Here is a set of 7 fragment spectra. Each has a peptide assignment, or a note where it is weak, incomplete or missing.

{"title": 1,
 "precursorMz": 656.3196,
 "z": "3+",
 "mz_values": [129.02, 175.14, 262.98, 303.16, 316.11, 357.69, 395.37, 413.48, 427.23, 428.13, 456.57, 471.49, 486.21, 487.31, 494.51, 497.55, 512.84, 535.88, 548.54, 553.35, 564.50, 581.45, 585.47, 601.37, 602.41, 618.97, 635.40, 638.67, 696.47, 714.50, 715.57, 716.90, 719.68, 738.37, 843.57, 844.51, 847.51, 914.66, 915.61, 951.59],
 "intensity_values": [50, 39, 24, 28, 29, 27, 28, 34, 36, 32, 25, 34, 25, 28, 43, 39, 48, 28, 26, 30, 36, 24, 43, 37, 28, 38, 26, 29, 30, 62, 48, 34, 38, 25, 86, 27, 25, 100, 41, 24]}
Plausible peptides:
#1 M(ox)KEEM(ox)DGAQAELNALKR picked at isotope +1 (high, 99%)
Modifications: oxidation on M1 and oxidation on M5
Intensity explained: 46%
Measured neutral mass: 1965.937 Da (M+1 peak)
Order not shown by the fragments: M1-K2, M5-G7, A8-Q9, A14-L15
Ions assigned: {"y1": 175.14, "y2": 303.16, "y6²⁺": 357.69, "b7²⁺": 427.23, "y4": 487.31, "y10-H2O²⁺": 548.54, "b10-H2O²⁺": 553.35, "y15³⁺": 564.50, "y5": 601.37, "y6-H2O": 696.47, "y6": 714.50, "y13²⁺": 716.90, "y7": 843.57, "y7 M+1": 844.51, "y8": 914.66, "y8 M+1": 915.61}

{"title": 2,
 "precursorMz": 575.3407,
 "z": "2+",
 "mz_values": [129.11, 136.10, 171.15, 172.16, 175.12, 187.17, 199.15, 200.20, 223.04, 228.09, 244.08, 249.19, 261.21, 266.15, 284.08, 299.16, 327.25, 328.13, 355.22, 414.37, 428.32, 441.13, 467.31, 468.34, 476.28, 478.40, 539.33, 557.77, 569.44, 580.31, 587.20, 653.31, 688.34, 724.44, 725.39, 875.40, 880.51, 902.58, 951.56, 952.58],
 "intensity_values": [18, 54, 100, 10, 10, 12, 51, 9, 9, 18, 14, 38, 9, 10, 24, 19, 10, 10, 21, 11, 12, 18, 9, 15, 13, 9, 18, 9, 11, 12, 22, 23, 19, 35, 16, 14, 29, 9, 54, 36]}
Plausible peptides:
#1 VKVK(ac)LVVS(ph)R (fairly high, 90%)
Modifications: acetylation on K4 and phosphorylation on S8
Mass error: -1.2 ppm
Intensity explained: 18%
Measured neutral mass: 1148.667 Da
Order not shown by the fragments: V1-K2, L5-V6, V7-S8
Ions assigned: {"y1": 175.12, "b2": 228.09, "y2-H3PO4": 244.08, "b4²⁺": 249.19, "a3": 299.16, "b3": 327.25, "y3": 441.13, "y5": 653.31}

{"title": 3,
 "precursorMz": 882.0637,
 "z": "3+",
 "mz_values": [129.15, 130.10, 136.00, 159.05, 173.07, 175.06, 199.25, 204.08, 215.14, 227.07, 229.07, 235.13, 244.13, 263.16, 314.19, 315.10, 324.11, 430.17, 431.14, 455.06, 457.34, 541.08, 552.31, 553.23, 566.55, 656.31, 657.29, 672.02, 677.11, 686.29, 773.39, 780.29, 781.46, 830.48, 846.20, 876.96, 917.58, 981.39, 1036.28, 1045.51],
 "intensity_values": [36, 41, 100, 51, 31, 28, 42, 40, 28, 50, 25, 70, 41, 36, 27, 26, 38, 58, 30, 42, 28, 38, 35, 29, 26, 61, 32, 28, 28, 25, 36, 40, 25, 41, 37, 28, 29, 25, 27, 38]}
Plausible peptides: no reliable match
Measured neutral mass: 2643.169 Da

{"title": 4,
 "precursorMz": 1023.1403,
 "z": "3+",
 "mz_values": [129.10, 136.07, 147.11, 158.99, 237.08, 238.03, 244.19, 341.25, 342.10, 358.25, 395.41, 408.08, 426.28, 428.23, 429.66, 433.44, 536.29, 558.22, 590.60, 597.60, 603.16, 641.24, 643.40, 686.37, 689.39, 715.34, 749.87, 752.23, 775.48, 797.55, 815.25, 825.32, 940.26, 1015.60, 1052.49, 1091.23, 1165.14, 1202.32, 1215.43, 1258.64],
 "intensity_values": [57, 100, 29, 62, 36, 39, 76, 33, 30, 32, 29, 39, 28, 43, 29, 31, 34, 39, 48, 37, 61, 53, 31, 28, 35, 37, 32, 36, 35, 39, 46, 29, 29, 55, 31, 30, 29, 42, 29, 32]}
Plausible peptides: unidentified
Measured neutral mass: 3066.399 Da

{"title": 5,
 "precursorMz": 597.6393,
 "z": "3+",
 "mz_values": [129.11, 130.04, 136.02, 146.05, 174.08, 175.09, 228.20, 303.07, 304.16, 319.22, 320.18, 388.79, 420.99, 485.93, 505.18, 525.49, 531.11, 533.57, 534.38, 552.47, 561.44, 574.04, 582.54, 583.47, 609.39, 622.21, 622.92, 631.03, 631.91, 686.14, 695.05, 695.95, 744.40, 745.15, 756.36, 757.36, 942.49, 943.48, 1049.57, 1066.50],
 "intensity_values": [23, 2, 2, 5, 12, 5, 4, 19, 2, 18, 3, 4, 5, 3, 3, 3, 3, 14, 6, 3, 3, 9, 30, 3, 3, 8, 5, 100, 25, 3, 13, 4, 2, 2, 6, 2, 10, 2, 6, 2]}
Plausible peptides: none found
Measured neutral mass: 1789.896 Da

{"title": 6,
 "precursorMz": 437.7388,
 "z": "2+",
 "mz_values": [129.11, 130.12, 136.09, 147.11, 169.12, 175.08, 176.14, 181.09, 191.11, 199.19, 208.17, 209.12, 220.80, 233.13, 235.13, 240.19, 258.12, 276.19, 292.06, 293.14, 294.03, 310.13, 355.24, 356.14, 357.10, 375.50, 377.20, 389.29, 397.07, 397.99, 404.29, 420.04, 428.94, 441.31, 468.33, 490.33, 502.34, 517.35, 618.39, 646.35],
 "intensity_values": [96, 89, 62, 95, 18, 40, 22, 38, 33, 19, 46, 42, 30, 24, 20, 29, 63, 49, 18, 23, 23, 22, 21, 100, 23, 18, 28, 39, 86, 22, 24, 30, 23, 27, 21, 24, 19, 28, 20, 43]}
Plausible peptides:
#1 QVEQLEK picked at isotope +1 (low, 55%)
#2 (ac)-GKEAGIEK picked at isotope +1 (very low, 30%)
#3 QPM(ox)ILEK (very low, 5%)
Measured neutral mass: 873.463 Da (M+1 peak)
Ions assigned (first sequence): {"y1-H2O": 129.11, "y1": 147.11, "y2": 276.19, "y3": 389.29, "b4-NH3": 468.33, "y4": 517.35, "y5": 646.35}

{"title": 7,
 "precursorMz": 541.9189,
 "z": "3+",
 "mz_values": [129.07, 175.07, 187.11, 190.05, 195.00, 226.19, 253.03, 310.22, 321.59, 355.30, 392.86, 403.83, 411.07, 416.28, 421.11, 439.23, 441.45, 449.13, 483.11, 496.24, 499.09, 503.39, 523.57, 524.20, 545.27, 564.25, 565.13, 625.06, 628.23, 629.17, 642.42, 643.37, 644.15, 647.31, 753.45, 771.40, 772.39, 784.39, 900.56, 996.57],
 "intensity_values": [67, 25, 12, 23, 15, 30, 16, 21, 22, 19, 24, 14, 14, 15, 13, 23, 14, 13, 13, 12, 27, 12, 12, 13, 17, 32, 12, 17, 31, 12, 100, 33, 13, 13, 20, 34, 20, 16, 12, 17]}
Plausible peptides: no peptide assigned
Measured neutral mass: 1622.735 Da

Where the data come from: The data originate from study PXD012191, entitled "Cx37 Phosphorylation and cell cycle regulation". Organism: Mus musculus. The data come from Orbitrap Fusion Lumos. Fragments were measured at unit resolution, so match them within 0.5 m/z.